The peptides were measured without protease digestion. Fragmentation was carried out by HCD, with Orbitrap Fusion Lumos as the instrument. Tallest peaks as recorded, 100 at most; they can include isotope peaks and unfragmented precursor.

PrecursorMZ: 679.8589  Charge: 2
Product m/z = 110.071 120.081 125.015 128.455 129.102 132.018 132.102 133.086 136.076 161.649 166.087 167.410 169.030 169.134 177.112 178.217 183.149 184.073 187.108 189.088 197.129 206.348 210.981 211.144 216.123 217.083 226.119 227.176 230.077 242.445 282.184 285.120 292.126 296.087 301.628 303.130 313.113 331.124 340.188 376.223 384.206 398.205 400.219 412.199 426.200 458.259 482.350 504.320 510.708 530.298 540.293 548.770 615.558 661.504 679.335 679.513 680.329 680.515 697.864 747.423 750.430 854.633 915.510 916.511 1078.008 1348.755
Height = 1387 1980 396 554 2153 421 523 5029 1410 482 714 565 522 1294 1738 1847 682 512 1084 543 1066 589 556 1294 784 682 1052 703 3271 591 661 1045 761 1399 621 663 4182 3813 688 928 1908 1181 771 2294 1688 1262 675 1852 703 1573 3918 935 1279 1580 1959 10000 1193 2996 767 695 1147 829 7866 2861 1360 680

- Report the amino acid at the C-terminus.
  Residue: phenylalanine (F).

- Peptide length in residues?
  Peptide length = 12 residues.

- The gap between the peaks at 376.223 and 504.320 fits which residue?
  The observed gap, 128.097, agrees with the residue mass of lysine (K), 128.095.

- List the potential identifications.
  DNTLPAGWKPLF - secure

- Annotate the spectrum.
  120.081 = immonium F, 166.087 = y1, 226.119 = PAG internal, 230.077 = b2, 282.184 = LPA internal, 303.130 = a3, 313.113 = b3-H2O, 331.124 = b3, 376.223 = y3, 412.199 = PAGW internal, 426.200 = b4-H2O, 458.259 = y8^2+, 504.320 = y4, 540.293 = PAGWK internal, 747.423 = y6, 915.510 = y8, 916.511 = y8 isotope